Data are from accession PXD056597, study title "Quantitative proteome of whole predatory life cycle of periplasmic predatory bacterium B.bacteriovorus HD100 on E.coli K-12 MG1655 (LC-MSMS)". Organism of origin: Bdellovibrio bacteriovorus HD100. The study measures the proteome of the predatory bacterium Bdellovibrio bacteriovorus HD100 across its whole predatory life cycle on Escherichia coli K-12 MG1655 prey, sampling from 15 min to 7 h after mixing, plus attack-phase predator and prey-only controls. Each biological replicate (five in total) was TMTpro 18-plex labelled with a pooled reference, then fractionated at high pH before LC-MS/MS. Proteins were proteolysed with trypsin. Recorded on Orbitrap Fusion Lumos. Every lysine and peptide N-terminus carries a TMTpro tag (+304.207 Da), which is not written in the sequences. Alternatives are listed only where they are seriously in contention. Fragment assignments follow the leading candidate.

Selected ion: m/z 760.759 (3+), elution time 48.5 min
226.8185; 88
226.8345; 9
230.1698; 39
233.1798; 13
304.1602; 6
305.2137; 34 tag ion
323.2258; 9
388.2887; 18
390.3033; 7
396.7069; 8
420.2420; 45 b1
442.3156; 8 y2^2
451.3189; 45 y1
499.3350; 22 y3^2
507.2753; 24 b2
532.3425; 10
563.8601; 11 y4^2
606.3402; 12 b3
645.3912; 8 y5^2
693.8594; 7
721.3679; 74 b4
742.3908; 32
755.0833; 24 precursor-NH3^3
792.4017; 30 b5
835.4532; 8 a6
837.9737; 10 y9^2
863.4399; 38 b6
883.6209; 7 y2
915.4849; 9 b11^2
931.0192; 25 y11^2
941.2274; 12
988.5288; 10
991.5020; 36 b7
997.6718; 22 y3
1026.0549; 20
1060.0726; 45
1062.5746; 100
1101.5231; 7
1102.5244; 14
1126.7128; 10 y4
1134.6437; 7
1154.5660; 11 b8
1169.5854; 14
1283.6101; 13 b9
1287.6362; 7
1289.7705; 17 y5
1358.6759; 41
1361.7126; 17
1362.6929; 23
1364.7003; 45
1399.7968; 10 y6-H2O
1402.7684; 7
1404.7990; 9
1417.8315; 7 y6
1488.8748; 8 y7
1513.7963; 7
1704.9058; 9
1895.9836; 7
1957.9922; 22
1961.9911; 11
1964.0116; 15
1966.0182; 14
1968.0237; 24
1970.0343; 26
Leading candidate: DSVDAAQYENKK
Certainty: 99%
Molecular formula: C81[13C]21H165N19[15N]6O32
Matched intensity: 43%
Bonds covered: 11 of 11
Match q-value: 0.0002
Protein match: 30S ribosomal protein S1 (B9G79_12765, A0A1Z3NA98)